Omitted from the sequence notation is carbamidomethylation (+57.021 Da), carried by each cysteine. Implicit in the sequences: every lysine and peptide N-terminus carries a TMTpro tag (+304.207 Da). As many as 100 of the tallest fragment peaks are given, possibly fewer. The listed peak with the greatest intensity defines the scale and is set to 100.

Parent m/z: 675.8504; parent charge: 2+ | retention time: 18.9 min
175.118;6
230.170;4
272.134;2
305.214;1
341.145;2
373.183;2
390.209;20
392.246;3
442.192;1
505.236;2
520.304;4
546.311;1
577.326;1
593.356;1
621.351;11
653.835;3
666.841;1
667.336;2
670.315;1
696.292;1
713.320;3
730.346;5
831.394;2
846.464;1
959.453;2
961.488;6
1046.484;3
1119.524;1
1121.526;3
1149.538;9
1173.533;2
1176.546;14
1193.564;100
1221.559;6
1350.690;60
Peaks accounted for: 175.118 (y1), 390.209 (y3), 505.236 (y4), 730.346 (y6), 831.394 (y7), 959.453 (y8), 392.246 (b1), 520.304 (b2), 621.351 (b3), 846.464 (b5), 961.488 (b6), 272.134 (y2-17), 373.183 (y3-17), 713.320 (y6-17), 593.356 (a3), 666.841 (parent-18^2+), 667.336 (parent-17^2+), 1350.690 (parent), 341.145 (PQD internal), 442.192 (TPQD internal), 305.214 (cleaved tag)
Proposed sequence: SQTPQDTNR
Certainty: almost certain
From protein: BCL2/adenovirus E1B 19 kDa protein-interacting protein 3 (Bnip3, O55003)
Protein positions: 64-72
Organism: Mus musculus
Observed mass: 1349.686 Da
Stretches of unproven order: P4-Q5, T7-N8

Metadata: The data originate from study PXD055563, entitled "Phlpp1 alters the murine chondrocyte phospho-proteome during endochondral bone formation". The sample comes from Mus musculus. Sample details: material: chondrocytes; extract: total protein (unenriched); fraction: 01. Digestion was done with trypsin. These spectra were measured on Orbitrap Fusion Lumos.